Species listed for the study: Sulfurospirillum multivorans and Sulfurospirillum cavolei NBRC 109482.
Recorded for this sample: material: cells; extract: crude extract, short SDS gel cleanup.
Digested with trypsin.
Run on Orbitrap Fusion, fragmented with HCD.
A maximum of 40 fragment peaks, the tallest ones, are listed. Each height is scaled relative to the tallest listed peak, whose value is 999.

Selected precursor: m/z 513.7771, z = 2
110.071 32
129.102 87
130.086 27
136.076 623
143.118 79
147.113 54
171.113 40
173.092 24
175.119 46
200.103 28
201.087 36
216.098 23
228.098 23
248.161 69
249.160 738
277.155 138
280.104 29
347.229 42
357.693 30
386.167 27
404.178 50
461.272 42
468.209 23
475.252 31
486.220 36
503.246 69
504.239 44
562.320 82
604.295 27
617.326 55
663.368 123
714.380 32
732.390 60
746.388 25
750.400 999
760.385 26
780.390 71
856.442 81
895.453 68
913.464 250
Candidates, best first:
1. LYSTTNVTK | 99%
Monoisotopic mass: 1025.5393 Da
Precursor mass error: +0.3 ppm
Intensity explained: 79%
Cleavages seen: 8 of 8
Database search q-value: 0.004
Protein: Carbamoyl phosphate synthase large chain (carB, A0AA86E1A4)
Location: 538-546
Species: Sulfurospirillum multivorans
Observed mass: 1025.540 Da
Stretches of unproven order: none
Interpreted peaks:
  129.102 y1-H2O
  130.086 y1-NH3
  136.076 imm Y
  147.113 y1
  216.098 TN internal
  248.161 y2
  249.160 a2
  277.155 b2
  347.229 y3
  404.178 STTN internal
  461.272 y4
  562.320 y5
  663.368 y6
  732.390 y7-H2O
  750.400 y7
  895.453 y8-H2O
  913.464 y8